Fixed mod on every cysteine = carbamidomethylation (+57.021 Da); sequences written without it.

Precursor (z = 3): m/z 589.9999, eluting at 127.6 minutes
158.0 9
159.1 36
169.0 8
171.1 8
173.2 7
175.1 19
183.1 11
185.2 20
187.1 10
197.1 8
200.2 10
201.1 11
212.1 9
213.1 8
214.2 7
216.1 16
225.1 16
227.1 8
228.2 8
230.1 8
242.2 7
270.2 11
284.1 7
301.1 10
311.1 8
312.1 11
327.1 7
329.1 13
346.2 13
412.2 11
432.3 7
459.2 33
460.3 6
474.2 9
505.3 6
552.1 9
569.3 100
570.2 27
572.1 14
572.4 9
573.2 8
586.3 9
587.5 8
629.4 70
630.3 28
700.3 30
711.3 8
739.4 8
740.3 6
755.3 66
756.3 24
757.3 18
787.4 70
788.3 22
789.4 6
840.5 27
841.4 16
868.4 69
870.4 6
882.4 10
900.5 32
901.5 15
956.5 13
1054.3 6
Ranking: {"RLPSDWLLSAGLINGR": "99%"}
Modified residues: none
Theoretical neutral mass: 1766.9792 Da
Matched intensity: 64%
Bond coverage: 11 of 15
Observed mass: 1766.978 Da
Order not fixed by the main ion series: R1-L2, P3-D5, N14-G15
Fragment annotation: y1-NH3 at 158.0 | imm W at 159.1 | y1 at 175.1 | y4^2 at 230.1 | a2 at 242.2 | b2 at 270.2 | y3-NH3 at 329.1 | y3 at 346.2 | y4 at 459.2 | y4+i at 460.3 | b5 at 569.3 | y5 at 572.4 | y6 at 629.4 | y6+i at 630.3 | y7 at 700.3 | b6 at 755.3 | b6+i at 756.3 | y8 at 787.4 | y8+i at 788.3 | a7 at 840.5 | b7 at 868.4 | y9 at 900.5 | y9+i at 901.5

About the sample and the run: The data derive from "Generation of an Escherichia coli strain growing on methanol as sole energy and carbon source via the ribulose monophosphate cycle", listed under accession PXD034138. The sample was obtained from Escherichia coli. Sample details: material: cells. The protein sample was treated with trypsin for digestion. Acquisition was done on Orbitrap Fusion Lumos. Fragment tolerance: 0.5 m/z.